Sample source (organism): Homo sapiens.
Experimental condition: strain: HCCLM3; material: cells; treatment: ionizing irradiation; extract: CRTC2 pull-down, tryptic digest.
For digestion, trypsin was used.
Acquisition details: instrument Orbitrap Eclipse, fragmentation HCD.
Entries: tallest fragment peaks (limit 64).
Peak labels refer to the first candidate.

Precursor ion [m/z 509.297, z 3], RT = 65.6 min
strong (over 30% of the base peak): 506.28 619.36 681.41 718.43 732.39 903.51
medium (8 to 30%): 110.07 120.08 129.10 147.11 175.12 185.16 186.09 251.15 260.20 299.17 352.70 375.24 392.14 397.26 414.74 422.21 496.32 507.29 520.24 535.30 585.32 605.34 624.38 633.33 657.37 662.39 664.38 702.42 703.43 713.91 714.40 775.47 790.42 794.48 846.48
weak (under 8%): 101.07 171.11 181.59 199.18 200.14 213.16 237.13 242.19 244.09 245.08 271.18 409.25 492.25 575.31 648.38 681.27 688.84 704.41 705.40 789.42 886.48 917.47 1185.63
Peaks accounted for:
101.07 → immonium Q
110.07 → immonium H
120.08 → immonium F
129.10 → y1-H2O
147.11 → y1
185.16 → a2
213.16 → b2
242.19 → y2-H2O
260.20 → y2
299.17 → internal-LGQ
392.14 → internal-DEF
397.26 → y3
422.21 → internal-GQVH
496.32 → y4
520.24 → internal-KDEF
585.32 → b5
624.38 → y5
657.37 → y11++
664.38 → y6-NH3
681.41 → y6
705.40 → y12-NH3++
713.91 → y12++
732.39 → b6
794.48 → y7
1185.63 → y10
Rank 1: VLKDEFLGQVHLK
Certainty: 0.99
Mods: none; Chemical formula: C71H116N18O19; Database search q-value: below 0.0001; Order taken from the database: D4-E5